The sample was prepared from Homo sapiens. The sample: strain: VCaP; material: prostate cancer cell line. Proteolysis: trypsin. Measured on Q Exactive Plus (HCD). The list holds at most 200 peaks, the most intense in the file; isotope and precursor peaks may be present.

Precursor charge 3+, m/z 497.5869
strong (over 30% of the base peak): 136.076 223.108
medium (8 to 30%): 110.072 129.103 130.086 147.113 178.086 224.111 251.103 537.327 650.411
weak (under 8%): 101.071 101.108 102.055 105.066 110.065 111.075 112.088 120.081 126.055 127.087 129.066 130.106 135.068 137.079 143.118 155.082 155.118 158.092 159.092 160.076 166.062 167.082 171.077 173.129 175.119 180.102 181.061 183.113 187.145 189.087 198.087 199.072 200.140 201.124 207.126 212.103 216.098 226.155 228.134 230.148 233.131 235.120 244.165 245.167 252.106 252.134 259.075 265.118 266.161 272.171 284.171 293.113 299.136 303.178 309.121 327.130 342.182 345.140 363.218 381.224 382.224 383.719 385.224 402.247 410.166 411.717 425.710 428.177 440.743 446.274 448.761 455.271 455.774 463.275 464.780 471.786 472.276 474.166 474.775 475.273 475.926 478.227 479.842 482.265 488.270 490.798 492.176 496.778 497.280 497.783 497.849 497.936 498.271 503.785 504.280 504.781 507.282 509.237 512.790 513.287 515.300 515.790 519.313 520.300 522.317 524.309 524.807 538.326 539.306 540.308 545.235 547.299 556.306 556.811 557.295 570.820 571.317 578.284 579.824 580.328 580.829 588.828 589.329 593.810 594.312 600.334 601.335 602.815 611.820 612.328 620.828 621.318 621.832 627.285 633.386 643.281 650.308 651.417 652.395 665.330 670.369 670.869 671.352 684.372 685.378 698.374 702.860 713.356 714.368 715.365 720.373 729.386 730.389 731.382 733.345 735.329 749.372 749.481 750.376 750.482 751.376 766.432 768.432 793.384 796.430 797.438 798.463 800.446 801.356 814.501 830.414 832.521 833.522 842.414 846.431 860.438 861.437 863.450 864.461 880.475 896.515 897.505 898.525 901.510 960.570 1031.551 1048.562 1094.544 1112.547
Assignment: SYESQM(+15.99)VIRPHK [firm, 99%]
Modified residues: oxidation on M6
Error: +2.8 ppm
Share of listed intensity explained: 60%
Bonds covered: 10 of 11
Protein match: StAR-related lipid transfer protein 7, mitochondrial (STARD7, Q9NQZ5)
Neutral mass: 1489.739 Da
Peak labels:
- 223.108: a2
- 136.076: immonium Y
- 129.103: y1-H2O
- 650.411: y5
- 110.072: immonium H
- 251.103: b2
- 147.113: y1
- 537.327: y4
- 224.111: a2 isotope
- 130.086: y1-NH3
- 749.481: y6
- 832.521: y7-CH4SO
- 101.071: immonium Q
- 381.224: y3
- 620.828: y10^2
- 588.828: y10-CH4SO^2
- 556.306: y9^2
- 216.098: int(SQ)
- 896.515: y7
- 327.130: int(ESQ-H2O)
- 524.309: y9-CH4SO^2
- 235.120: int(PH)
- 611.820: y10-H2O^2
- 556.811: y9^2 isotope
- 833.522: y7-CH4SO isotope
- 265.118: int(YE-CO)
- 130.106: y1-H2O isotope
- 102.055: immonium E
- 651.417: y5 isotope
- 589.329: y10-CH4SO^2 isotope
- 750.482: y6 isotope
- 538.326: y4 isotope
- 547.299: y9-H2O^2
- 504.280: y8-NH3^2
- 137.079: immonium Y isotope
- 293.113: int(YE)
- 524.807: y9-CH4SO^2 isotope
- 101.108: immonium K
- 519.313: y4-H2O
- 266.161: y2-H2O
- 448.761: y7^2
- 492.176: int(ESQM(+15.99))
- 207.126: int(PH-CO)
- 504.781: y8-NH3^2 isotope
- 960.570: y8-CH4SO
- 382.224: y3 isotope
- 345.140: int(ESQ)
- 512.790: y8^2
- 252.106: b2 isotope
- 111.075: immonium H isotope
- 198.087: int(SQ-H2O)
- 112.088: immonium R-NH3
- 284.171: y2
- 520.300: y4-NH3
- 513.287: y8^2 isotope
- 633.386: y5-NH3